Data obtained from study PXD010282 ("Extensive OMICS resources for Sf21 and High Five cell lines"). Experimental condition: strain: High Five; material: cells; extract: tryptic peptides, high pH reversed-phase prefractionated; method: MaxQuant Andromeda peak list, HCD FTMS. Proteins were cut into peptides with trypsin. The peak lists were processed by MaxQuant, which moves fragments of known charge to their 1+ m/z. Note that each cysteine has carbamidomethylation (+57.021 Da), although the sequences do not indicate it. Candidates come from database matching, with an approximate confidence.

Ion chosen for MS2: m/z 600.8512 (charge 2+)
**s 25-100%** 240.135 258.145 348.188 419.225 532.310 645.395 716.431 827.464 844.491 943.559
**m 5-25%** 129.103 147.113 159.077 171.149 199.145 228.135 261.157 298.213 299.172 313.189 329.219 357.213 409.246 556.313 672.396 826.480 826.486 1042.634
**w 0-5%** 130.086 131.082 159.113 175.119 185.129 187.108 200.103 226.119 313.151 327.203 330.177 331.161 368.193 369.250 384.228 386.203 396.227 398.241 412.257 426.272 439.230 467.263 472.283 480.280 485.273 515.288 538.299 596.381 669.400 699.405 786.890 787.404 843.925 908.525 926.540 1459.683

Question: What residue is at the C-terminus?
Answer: Lysine, K.

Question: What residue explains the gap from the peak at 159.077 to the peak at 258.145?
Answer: A residue mass of 99.068, that of valine (V), matches the observed gap of 99.068.

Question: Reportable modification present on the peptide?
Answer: No, there is none to report.

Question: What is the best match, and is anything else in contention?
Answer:
1. ASVVQAILASNK - 0.99

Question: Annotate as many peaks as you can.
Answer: y1-H2O = 129.103 | y1-NH3 = 130.086 | a2 = 131.082 | y1 = 147.113 | b2 = 159.077 | SV-CO internal = 159.113 | VV-CO internal = 171.149 | AI internal = 185.129 | SV internal = 187.108 | VV internal = 199.145 | QA internal = 200.103 | VQ internal = 228.135 | b3-H2O = 240.135 | b3 = 258.145 | y2 = 261.157 | AIL internal = 298.213 | VQA internal = 299.172 | QAI internal = 313.189 | VVQ internal = 327.203 | a4 = 329.219 | y3-H2O = 330.177 | y3-NH3 = 331.161 | y3 = 348.188 | b4 = 357.213 | AILA internal = 369.250 | LASN internal = 386.203 | VVQA internal = 398.241 | VQAI internal = 412.257 | y4 = 419.225 | QAIL internal = 426.272 | b5-H2O = 467.263 | y9^2 = 472.283 | b5 = 485.273 | y5-NH3 = 515.288 | y5 = 532.310 | b6-H2O = 538.299 | b6 = 556.313 | y6 = 645.395 | b7 = 669.400 | y7-NH3 = 699.405 | y7 = 716.431 | y8-H2O = 826.480 | y8-NH3 = 827.464 | y8 = 844.491 | y9-NH3 = 926.540 | y9 = 943.559 | y10 = 1042.634

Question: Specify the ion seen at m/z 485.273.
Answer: At m/z 485.273: b5, corresponding to the first 5 residues (ASVVQ), charge 1+.

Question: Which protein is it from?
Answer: Chromosome-associated kinesin KIF4 isoform X1 (LOC113498753, A0A7E5W251, Trichoplusia ni), residues 548 to 559.

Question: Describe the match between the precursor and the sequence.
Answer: A theoretical m/z of 600.8510 puts the error at +0.4 ppm.